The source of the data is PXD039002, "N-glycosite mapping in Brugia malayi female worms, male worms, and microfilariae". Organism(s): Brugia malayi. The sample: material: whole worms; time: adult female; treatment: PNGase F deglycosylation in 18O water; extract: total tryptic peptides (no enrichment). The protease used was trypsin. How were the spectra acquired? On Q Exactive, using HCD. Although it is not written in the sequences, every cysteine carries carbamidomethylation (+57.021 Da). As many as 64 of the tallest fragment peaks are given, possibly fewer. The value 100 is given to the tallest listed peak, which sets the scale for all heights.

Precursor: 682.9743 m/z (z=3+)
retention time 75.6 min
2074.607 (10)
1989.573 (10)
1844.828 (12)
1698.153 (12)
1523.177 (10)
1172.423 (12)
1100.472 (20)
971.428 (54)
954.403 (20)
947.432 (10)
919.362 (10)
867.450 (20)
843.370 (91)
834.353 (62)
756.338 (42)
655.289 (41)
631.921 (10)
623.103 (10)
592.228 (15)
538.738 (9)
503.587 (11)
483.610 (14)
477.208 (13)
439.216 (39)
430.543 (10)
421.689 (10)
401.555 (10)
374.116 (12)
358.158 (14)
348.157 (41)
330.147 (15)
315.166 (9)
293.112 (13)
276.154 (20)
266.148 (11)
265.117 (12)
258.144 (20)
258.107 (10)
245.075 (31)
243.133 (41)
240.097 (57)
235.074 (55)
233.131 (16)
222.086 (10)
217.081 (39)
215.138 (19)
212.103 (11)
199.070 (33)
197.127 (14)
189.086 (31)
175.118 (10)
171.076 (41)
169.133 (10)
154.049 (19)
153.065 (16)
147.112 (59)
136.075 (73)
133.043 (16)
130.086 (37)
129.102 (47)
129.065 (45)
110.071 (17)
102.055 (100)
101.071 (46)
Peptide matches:
1) ISM(ox)IEDELEQSTSEYEK (confidence 99%)
Formula: C85H135N19O37S | Calculated mass: 2045.8987 Da | Precursor mass error: +1.2 ppm | Bond coverage: 10 of 16 | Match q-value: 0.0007 | Measured neutral mass: 2045.901 Da | Order not shown by the fragments: I1-M3, I4-E7, S13-E14
Annotated peaks: [(147.112, "y1"), (276.154, "y2"), (439.216, "y3"), (655.289, "y5"), (756.338, "y6"), (843.370, "y7"), (971.428, "y8"), (1100.472, "y9"), (348.157, "b3"), (834.353, "b7"), (947.432, "b8"), (129.102, "y1-H2O"), (130.086, "y1-NH3"), (258.144, "y2-H2O"), (954.403, "y8-NH3"), (477.208, "y8-H2O++"), (330.147, "b3-H2O"), (358.158, "int(IED)"), (374.116, "int(EDE)"), (101.071, "imm. Q"), (102.055, "imm. E"), (136.075, "imm. Y")]